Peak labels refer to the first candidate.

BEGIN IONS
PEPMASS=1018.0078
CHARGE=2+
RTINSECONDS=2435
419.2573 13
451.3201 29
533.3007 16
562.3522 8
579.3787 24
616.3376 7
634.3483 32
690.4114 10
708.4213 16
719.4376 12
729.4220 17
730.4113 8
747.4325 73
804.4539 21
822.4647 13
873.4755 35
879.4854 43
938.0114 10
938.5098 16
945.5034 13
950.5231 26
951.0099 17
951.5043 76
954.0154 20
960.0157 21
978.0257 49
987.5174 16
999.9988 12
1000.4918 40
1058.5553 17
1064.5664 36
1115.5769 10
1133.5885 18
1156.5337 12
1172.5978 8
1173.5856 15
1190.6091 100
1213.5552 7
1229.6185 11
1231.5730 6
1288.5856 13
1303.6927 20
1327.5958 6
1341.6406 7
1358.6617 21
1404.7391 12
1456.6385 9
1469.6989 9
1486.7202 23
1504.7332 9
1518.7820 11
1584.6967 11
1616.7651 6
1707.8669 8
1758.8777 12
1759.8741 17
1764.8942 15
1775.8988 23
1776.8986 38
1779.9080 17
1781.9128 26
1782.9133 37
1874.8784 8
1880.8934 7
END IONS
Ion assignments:
* 451.3201 = y1
* 579.3787 = y2
* 708.4213 = y3
* 822.4647 = y4
* 879.4854 = y5
* 950.5231 = y6
* 1064.5664 = y7
* 1231.5730 = y8
* 1288.5856 = y9
* 1616.7651 = y12
* 419.2573 = b1
* 533.3007 = b2
* 634.3483 = b3
* 747.4325 = b4
* 804.4539 = b5
* 1156.5337 = b8
* 1213.5552 = b9
* 1327.5958 = b10
* 1456.6385 = b11
* 1584.6967 = b12
* 562.3522 = y2-NH3
* 690.4114 = y3-H2O
* 1133.5885 = y8-H3PO4
* 1190.6091 = y9-H3PO4
* 1303.6927 = y10-H3PO4
* 1404.7391 = y11-H3PO4
* 1518.7820 = y12-H3PO4
* 616.3376 = b3-H2O
* 729.4220 = b4-H2O
* 730.4113 = b4-NH3
* 873.4755 = b6-H3PO4
* 987.5174 = b7-H3PO4
* 1058.5553 = b8-H3PO4
* 1115.5769 = b9-H3PO4
* 1229.6185 = b10-H3PO4
* 1358.6617 = b11-H3PO4
* 1486.7202 = b12-H3PO4
* 719.4376 = a4
Ranked matches:
#1 [TMTpro]-NNTIGS[Phospho]NAGNEQK[TMTpro] (firm, 99%)
Explained intensity: 59%
Bonds covered: 12 of 12
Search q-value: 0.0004
Protein: Nucleoporin NUP138, putative (PF3D7_0903500, Q8I3B3)
Residues: 959-971
Order taken from the database: none

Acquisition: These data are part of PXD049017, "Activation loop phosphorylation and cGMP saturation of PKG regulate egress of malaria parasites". Sampled organism(s): Plasmodium falciparum 3D7. Sample conditions: strain: 3D7; material: schizonts; treatment: compound 2 for 2 h then washout for 15 min; extract: phosphopeptides (SMOAC TiO2 and Fe-NTA), high pH reversed-phase fraction; tmt mix: PKG-GFP control, pkg T695A and pkg T695E lines (rapamycin treated), 3 biological x 2 technical replicates; fraction: 4. Digestion: trypsin. Spectra were recorded on Orbitrap Eclipse using CID fragmentation.